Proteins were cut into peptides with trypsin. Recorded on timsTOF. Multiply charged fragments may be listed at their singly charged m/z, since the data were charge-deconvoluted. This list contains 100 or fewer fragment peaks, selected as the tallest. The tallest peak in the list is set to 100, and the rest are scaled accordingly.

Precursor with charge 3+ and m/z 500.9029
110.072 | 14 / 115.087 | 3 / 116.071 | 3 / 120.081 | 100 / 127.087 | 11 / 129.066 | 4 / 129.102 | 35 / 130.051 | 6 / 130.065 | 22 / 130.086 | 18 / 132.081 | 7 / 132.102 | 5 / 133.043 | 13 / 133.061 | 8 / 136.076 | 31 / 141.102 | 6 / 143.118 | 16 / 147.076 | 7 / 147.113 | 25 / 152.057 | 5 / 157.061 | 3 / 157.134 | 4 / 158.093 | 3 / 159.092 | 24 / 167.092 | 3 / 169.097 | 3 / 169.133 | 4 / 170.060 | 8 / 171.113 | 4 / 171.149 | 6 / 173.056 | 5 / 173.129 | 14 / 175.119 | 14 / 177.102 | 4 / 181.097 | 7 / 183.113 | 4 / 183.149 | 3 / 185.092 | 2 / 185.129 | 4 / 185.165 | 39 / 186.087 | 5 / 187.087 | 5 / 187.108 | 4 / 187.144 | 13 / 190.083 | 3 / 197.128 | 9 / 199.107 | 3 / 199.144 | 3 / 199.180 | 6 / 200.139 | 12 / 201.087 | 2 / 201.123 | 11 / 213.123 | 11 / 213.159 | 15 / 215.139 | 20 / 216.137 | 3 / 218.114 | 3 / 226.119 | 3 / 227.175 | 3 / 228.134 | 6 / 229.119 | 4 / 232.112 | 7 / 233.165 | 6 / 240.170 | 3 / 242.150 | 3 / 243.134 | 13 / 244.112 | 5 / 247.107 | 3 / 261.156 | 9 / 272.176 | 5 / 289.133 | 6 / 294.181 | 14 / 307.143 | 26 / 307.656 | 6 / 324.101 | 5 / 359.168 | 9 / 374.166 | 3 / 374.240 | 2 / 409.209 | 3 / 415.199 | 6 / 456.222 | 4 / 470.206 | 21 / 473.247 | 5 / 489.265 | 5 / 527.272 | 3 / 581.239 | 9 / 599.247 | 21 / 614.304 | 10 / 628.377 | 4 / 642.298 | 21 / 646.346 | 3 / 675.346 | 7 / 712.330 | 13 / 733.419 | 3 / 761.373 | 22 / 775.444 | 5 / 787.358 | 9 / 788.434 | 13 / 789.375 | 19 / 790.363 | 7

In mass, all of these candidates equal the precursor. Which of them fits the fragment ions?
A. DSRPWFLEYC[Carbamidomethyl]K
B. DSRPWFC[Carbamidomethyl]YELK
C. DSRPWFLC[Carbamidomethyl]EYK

Option A. Matches among the b and y ions: 9 for A, 6 for B and 7 for C.

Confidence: 0.99
Peaks accounted for: 120.081 -> immonium F, 129.102 -> y1-18, 130.086 -> y1-17, 133.043 -> immonium C(cam), 136.076 -> immonium Y, 147.113 -> y1, 159.092 -> immonium W, 289.133 -> y2-18, 307.143 -> y2, 359.168 -> b3, 456.222 -> b4, 470.206 -> y3, 527.272 -> internal SRPW, 581.239 -> y4-18, 599.247 -> y4, 614.304 -> a5, 642.298 -> b5, 712.330 -> y5, 761.373 -> a6, 789.375 -> b6